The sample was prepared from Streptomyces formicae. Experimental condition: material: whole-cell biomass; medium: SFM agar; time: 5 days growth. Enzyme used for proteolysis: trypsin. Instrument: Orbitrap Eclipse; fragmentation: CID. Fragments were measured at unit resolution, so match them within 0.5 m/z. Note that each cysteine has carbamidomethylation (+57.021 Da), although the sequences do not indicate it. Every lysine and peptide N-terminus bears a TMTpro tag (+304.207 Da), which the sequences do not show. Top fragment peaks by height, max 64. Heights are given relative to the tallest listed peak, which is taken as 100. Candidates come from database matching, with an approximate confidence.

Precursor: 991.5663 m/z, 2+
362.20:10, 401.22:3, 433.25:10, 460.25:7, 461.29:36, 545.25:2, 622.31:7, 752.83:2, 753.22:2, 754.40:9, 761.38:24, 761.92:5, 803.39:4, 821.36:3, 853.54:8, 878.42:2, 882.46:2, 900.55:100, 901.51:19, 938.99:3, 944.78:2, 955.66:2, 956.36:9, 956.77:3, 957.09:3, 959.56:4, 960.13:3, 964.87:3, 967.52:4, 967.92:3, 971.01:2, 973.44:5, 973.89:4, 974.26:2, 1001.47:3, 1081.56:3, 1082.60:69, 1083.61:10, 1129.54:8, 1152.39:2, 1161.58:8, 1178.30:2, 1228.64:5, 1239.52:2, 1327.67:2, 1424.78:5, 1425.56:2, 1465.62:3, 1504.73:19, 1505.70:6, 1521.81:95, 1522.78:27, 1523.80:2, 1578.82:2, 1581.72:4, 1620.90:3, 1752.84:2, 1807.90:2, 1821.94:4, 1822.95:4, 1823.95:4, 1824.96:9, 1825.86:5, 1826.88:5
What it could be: {"GVPPVVNDPSVTDLLR": 0.99}
PTMs: only the fixed ones
Precursor error: +0.6 ppm
Backbone bonds with an ion: 11 of 15
Protein match: N-acyl-L-amino acid amidohydrolase (KY5_5016, A0A291QEX7)
Species: Streptomyces formicae
Neutral mass: 1981.118 Da
Peak identities:
362.20:10 [b1], 401.22:3 [y3], 433.25:10 [a2], 460.25:7 [none], 461.29:36 [b2], 545.25:2 [none], 622.31:7 [none], 752.83:2 [none], 753.22:2 [none], 754.40:9 [b5], 761.38:24 [y14^2], 761.92:5 [none], 803.39:4 [y7], 821.36:3 [none], 853.54:8 [b6], 878.42:2 [none], 882.46:2 [y8-H2O], 900.55:100 [y8], 901.51:19 [y8 isotope], 938.99:3 [none], 944.78:2 [none], 955.66:2 [none], 956.36:9 [none], 956.77:3 [none], 957.09:3 [none], 959.56:4 [none], 960.13:3 [none], 964.87:3 [none], 967.52:4 [b7], 967.92:3 [none], 971.01:2 [none], 973.44:5 [none], 973.89:4 [none], 974.26:2 [none], 1001.47:3 [none], 1081.56:3 [none], 1082.60:69 [b8], 1083.61:10 [b8 isotope], 1129.54:8 [y10], 1152.39:2 [none], 1161.58:8 [b9-H2O], 1178.30:2 [none], 1228.64:5 [y11], 1239.52:2 [none], 1327.67:2 [y12], 1424.78:5 [y13], 1425.56:2 [none], 1465.62:3 [none], 1504.73:19 [y14-NH3], 1505.70:6 [y14-NH3 isotope], 1521.81:95 [y14], 1522.78:27 [y14 isotope], 1523.80:2 [none], 1578.82:2 [none], 1581.72:4 [b13], 1620.90:3 [y15], 1752.84:2 [none], 1807.90:2 [b15], 1821.94:4 [none], 1822.95:4 [none], 1823.95:4 [none], 1824.96:9 [none], 1825.86:5 [none], 1826.88:5 [none]